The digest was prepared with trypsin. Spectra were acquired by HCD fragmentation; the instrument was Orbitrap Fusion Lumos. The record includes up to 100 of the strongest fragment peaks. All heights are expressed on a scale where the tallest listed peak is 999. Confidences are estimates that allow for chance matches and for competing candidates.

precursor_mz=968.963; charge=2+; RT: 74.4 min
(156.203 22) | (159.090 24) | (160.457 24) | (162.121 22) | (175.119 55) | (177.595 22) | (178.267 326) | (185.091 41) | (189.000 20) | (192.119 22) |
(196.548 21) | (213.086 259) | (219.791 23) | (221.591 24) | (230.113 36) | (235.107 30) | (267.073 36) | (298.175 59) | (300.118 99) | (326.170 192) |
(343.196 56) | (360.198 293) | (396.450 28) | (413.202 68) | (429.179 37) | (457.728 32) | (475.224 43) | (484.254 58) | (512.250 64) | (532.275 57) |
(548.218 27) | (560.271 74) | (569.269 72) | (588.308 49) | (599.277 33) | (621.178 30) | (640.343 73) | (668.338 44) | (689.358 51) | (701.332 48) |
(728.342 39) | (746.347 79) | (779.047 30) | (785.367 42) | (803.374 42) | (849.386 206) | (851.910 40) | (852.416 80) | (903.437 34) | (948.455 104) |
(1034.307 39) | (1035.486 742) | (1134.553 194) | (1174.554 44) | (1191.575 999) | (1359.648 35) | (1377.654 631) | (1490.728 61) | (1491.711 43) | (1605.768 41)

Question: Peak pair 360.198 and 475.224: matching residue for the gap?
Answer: Observed 115.026, residue mass 115.027, matched to aspartate (D).

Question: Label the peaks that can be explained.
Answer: 175.119 is y1; 360.198 is y3; 475.224 is y4; 588.308 is y5; 689.358 is y6; 849.386 is y7; 948.455 is y8; 1035.486 is y9; 1134.553 is y10; 1191.575 is y11; 1377.654 is y12; 1490.728 is y13; 1605.768 is y14; 851.910 is y15 2+; 235.107 is b2; 560.271 is b5; 746.347 is b6; 803.374 is b7; 1174.554 is y11-NH3; 1359.648 is y12-H2O; 429.179 is b4-H2O; 728.342 is b6-H2O; 785.367 is b7-H2O; 532.275 is a5; 185.091 is internal-SP; 213.086 is internal-PD; 300.118 is internal-SPD; 326.170 is internal-PDL; 343.196 is internal-GVSV; 413.202 is internal-SPDL; 512.250 is internal-PDLW; 569.269 is internal-PDLWG; 668.338 is internal-PDLWGV; 159.090 is Imm-W; 852.416 is y15 2+ isotope

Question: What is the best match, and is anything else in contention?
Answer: FSPDLWGVSVC[Carbamidomethyl]TIDGQR (0.99)

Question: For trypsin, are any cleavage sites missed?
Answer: No missed cleavages.